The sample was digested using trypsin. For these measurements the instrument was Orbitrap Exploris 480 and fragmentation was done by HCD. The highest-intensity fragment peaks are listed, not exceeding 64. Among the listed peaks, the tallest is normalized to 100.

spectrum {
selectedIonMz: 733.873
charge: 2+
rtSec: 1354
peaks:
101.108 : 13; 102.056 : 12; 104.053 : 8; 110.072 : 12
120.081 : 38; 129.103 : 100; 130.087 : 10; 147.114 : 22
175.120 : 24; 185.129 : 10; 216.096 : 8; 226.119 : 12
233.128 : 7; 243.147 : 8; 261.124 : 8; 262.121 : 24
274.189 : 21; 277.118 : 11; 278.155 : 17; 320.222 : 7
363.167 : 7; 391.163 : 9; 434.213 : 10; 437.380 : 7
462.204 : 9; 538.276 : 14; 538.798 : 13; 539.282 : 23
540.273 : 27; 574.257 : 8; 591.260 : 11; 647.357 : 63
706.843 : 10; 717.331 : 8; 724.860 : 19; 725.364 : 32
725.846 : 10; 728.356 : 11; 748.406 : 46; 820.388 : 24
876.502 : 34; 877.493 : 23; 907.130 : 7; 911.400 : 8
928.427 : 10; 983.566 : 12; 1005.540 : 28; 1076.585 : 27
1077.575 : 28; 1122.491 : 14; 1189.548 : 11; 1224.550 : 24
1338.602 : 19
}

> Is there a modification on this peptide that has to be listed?
No, there is none to report.

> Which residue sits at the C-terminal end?
Arginine, symbol R.

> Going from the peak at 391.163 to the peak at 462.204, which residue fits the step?
Observed difference: 71.041. Matching residue: alanine (A). Residue mass: 71.037.

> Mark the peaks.
immonium K (101.108), immonium E (102.056), immonium F (120.081), y1 (175.120), b3 (262.121), y2 (274.189), FE internal (277.118), a4 (363.167), b4 (391.163), b5 (462.204), y9++ (538.798), y5 (647.357), p-H2O++ (724.860), p-NH3++ (725.364), y6 (748.406), b8 (820.388), y7 (876.502), y8 (1005.540), y9 (1076.585)

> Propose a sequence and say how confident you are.
#1 GGFEAEKTPFEVR | 0.99

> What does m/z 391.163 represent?
The peak at m/z 391.163 is the ion b4, which here means the first 4 residues (GGFE), charge 1+.

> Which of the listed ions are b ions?
b3, b4, b5 and b8.

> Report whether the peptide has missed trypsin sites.
1: after K7.

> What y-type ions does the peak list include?
y1, y2, y5, y6, y7, y8 and y9.